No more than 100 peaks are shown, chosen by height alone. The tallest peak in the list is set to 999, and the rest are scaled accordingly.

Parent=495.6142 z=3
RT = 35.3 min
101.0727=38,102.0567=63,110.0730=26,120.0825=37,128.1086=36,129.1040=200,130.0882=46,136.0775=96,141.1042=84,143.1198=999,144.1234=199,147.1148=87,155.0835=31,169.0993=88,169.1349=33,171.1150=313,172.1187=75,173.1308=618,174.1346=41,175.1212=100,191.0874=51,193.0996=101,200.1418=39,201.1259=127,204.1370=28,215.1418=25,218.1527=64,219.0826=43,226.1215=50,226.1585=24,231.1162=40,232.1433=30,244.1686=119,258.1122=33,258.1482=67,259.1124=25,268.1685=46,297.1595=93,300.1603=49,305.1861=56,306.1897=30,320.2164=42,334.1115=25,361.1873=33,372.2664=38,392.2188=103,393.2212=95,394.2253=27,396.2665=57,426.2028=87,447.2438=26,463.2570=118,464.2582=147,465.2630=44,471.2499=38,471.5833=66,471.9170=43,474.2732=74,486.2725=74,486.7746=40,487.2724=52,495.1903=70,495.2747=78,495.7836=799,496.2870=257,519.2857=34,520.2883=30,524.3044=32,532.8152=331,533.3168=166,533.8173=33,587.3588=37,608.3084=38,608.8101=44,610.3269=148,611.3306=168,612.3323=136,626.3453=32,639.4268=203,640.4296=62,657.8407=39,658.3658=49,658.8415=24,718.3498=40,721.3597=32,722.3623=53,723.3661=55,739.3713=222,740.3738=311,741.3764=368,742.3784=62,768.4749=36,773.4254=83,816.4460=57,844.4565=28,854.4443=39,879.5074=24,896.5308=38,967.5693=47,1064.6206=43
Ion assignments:
mz,ion
147.11,y1
244.17,y2
372.27,y3
639.43,y6
320.22,y6(2+)
768.47,y7
896.53,y8
967.57,y9
1064.62,y10
532.82,y10(2+)
201.13,b2
258.15,b3
129.10,y1-H2O
130.09,y1-NH3
226.16,y2-H2O
879.51,y8-NH3
524.30,y10-NH3(2+)
173.13,a2
268.17,internal-PGI
297.16,internal-PAQ
396.27,internal-PGIK
426.20,internal-PAQE
101.07,immonium Q
102.06,immonium E
136.08,immonium Y
174.13,a2 13C
533.32,y10(2+) 13C
533.82,y10(2+) 13C2
640.43,y6 13C
First choice: SIGYPAQEPGIKPK, probability 0.99
Termini: one end was not made by the enzyme | Order not shown by the fragments: S1-I2, P9-I11

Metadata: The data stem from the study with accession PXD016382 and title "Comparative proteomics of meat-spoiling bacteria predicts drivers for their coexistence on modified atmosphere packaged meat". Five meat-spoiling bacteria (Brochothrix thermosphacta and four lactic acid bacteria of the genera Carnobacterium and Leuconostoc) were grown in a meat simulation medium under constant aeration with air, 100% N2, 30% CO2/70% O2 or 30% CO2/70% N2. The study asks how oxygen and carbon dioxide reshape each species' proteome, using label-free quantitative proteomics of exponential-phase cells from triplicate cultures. Experimental condition: material: bacterial cells; medium: meat simulation medium; time: exponential growth phase. Digestion of the proteins employed trypsin. The measurements used Q Exactive HF-X as the mass spectrometer and HCD for fragmentation.